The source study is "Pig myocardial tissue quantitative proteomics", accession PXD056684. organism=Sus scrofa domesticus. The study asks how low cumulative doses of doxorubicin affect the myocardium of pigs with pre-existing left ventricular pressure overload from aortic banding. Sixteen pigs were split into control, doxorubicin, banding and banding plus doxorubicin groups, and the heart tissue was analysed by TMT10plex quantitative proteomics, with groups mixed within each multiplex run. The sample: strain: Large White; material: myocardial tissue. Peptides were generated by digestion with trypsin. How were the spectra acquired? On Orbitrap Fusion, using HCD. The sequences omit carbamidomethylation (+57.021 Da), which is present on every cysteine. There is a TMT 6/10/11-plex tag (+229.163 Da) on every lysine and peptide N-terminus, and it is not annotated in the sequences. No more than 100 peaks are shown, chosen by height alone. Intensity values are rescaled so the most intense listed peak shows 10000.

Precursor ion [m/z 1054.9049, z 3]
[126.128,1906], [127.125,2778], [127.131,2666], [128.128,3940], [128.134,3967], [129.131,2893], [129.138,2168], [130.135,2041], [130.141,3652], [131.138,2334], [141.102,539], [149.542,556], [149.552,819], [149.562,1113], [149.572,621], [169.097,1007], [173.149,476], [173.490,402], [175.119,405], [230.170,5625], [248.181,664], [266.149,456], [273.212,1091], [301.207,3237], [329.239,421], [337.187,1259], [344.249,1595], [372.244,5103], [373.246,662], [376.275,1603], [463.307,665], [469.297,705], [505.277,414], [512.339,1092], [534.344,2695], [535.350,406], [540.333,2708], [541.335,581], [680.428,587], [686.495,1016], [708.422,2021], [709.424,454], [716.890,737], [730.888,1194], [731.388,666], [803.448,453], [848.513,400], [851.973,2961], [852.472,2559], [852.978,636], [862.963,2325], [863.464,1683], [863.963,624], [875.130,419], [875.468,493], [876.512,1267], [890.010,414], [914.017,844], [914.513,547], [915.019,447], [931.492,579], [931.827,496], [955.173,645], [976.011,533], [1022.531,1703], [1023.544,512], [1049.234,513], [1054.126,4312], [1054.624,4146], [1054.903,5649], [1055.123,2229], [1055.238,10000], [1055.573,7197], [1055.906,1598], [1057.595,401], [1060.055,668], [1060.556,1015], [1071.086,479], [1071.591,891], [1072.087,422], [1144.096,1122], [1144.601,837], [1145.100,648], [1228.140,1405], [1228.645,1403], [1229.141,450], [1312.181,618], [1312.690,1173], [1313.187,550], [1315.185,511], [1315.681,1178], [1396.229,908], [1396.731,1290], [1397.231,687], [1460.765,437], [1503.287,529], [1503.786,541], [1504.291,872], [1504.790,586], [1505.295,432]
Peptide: AAPAPAPAPAPAPEPPKEPEFDASK + a sodium ion in place of a proton (+21.982 Da) (site open) [0.90]
Measured neutral mass: 3161.693 Da
Matched peaks:
126.128: reporter ion
127.125: reporter ion
127.131: reporter ion
128.128: reporter ion
128.134: reporter ion
129.131: reporter ion
129.138: reporter ion
130.135: reporter ion
130.141: reporter ion
131.138: reporter ion
141.102: internal AP-28
169.097: internal AP
230.170: whole tag
266.149: internal PAP
273.212: a1
301.207: b1
337.187: internal APAP
344.249: a2
372.244: b2
373.246: b2 M+1
376.275: y1
463.307: y2
469.297: b3
505.277: internal PAPAPA
512.339: a4
534.344: y3
535.350: y3 M+1
540.333: b4
541.335: b4 M+1
680.428: a6
708.422: b6
709.424: b6 M+1
803.448: y10^2
848.513: a8
851.973: y11^2
852.472: y11^2 M+1
852.978: y11^2 M+2
876.512: b8
976.011: y13^2
1022.531: y7
1054.903: precursor^3
1055.238: precursor^3 M+1
1055.573: precursor^3 M+2
1055.906: precursor^3 M+3
1060.055: y15^2
1060.556: y15^2 M+1
1071.086: b18^2
1071.591: b18^2 M+1
1072.087: b18^2 M+2
1144.096: y17^2
1144.601: y17^2 M+1
1145.100: y17^2 M+2
1228.140: y19^2
1228.645: y19^2 M+1
1229.141: y19^2 M+2
1312.181: y21^2
1312.690: y21^2 M+1
1313.187: y21^2 M+2
1315.185: b22^2
1315.681: b22^2 M+1
1396.229: y23^2
1396.731: y23^2 M+1
1397.231: y23^2 M+2
1460.765: b14